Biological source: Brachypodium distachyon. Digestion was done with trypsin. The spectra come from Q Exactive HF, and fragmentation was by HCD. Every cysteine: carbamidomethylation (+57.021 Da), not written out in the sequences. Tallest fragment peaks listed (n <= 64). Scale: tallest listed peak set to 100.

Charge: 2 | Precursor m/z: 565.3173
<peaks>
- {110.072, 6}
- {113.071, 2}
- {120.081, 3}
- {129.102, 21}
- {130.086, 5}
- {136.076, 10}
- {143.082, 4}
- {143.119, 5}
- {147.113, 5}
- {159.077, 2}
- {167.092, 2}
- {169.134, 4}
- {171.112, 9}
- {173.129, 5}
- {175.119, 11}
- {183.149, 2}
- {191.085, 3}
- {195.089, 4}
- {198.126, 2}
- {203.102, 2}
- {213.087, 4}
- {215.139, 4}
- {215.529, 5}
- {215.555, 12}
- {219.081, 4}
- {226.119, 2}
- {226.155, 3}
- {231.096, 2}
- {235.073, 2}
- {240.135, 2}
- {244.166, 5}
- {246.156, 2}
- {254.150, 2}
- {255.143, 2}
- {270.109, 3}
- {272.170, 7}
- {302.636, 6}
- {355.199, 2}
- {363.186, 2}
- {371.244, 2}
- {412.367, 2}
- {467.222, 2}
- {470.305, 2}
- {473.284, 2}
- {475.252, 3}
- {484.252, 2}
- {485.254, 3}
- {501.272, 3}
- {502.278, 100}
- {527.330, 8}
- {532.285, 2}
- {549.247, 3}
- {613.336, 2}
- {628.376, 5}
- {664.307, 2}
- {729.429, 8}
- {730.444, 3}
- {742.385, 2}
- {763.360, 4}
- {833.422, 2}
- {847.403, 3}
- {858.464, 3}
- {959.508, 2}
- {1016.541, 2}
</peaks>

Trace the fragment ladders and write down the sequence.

The precursor appears at m/z 565.3173 with charge 2+; its neutral mass is 1128.620 Da.

Here is the y series, read from the C-terminus and starting from water plus a proton (19.018):
y1 175.119: +156.101 = R
y2 272.170: +97.051 = P
y3 371.244: +99.074 = V
y4 470.305: +99.061 = V
y5 527.330: +57.025 = G
y6 628.376: +101.046 = T
y7 729.429: +101.053 = T
y9 959.508: +230.079 = tentatively E + T, order unknown
y10 1016.541: +57.033 = G
Remaining mass between the last y ion and MH+: 113.09 = L/I

Here is the b series, read from the N-terminus and starting from a proton (1.007):
b2 171.112: +170.105 = tentatively A + V, or G + L/I, order unknown
b? 858.464: +687.352 = a gap, not read here
MH+ less water exceeds the last b ion by 253.15, corresponding to tentatively P + R, order unknown

Combined: LG<230.079>TTGVVPR. These steps give only the mass of each gap. Mass does not tell L from I, so L stands for either.

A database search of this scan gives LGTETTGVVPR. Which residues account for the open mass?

The gap of 230.079 is TE, calculated 230.090.
Whole peptide: calculated 1128.614 Da, measured 1128.620.

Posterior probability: 0.99
Fragment matches: 175.119 [y1] | 171.112 [b2] | 527.330 [y5] | 729.429 [y7] | 272.170 [y2] | 244.166 [a3] | 143.119 [a2] | 628.376 [y6] | 858.464 [b9] | 959.508 [y9] | 254.150 [b3-H2O] | 470.305 [y4] | 1016.541 [y10] | 255.143 [y2-NH3] | 371.244 [y3]